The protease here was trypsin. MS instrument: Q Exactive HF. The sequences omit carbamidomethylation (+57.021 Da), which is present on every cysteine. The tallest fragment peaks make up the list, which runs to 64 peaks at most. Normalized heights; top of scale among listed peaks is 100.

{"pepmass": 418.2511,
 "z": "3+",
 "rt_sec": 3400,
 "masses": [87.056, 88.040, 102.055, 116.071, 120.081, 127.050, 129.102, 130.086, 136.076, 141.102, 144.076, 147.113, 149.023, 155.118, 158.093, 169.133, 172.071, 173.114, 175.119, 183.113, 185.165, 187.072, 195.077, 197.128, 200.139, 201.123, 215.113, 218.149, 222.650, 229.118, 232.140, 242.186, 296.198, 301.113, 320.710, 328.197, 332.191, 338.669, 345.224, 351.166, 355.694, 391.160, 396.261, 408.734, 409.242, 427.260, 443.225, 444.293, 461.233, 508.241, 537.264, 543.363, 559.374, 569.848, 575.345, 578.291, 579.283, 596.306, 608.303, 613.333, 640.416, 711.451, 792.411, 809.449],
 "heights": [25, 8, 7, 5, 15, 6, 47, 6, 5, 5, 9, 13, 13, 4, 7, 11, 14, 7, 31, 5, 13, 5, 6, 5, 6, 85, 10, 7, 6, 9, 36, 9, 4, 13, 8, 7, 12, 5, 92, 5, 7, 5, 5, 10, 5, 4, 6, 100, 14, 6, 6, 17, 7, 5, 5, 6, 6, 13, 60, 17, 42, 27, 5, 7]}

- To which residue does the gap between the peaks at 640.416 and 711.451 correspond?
  Gap of 71.035 observed, consistent with residue mass 71.037 for alanine (A).

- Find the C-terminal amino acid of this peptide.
  Arginine, symbol R.

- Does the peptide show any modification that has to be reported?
  No, nothing to report.

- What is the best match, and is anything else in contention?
  NGELKAPVVIGR - 99%

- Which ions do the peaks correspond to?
  a1 = 87.06; imm E = 102.06; a2 = 144.08; y1-NH3 = 158.09; int(PV-CO) = 169.13; b2 = 172.07; y3^2 = 173.11; y1 = 175.12; int(GE) = 187.07; int(PV) = 197.13; int(KA) = 200.14; y2-NH3 = 215.11; y4^2 = 222.65; y2 = 232.14; int(LK) = 242.19; int(PVV) = 296.20; b3 = 301.11; y6^2 = 320.71; y3-NH3 = 328.20; y3 = 345.22; b7^2 = 355.69; int(KAPV) = 396.26; y4-NH3 = 427.26; y4 = 444.29; y5 = 543.36; y11^2 = 569.85; b6-NH3 = 596.31; b6 = 613.33; y6 = 640.42; y7 = 711.45; b8 = 809.45